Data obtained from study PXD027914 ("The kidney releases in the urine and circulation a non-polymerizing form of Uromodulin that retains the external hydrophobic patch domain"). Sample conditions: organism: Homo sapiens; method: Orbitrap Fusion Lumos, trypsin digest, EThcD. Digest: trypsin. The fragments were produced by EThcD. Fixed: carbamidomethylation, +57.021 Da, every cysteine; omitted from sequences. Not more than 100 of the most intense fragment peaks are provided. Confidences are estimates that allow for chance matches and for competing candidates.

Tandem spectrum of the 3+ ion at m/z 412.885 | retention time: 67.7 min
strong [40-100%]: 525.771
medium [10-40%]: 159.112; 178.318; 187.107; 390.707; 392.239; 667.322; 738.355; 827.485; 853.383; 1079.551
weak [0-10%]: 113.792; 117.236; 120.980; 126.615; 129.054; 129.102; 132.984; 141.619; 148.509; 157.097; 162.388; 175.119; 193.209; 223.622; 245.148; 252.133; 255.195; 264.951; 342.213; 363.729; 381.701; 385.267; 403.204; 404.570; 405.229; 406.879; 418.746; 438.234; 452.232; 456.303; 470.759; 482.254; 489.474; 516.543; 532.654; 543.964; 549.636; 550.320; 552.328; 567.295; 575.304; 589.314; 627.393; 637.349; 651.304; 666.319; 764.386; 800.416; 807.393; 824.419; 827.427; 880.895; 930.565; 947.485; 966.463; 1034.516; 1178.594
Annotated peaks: y1 +R 175.12, y7++ 482.25, y8++ +S 525.77, y9++ +V 575.30, z3 +LLR 385.27, z5 +HD 637.35, z6 +Y 800.42, z7 +F 947.49, z8 +S 1034.52, z9++ +V 567.30, b2 +SV 187.11, c4 438.23, c6 +YH 738.36, c7 +D 853.38, c8 +L 966.46, c9 +L 1079.55, a2 159.11, precursor-H2O+++ 406.88
Suggested sequence: SVSFYHDLLR (99%)
Molecular formula: C57H85N15O16 | Monoisotopic mass: 1235.6299 Da | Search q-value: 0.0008 | Measured neutral mass: 1235.633 Da | Residues whose order the peaks leave open: none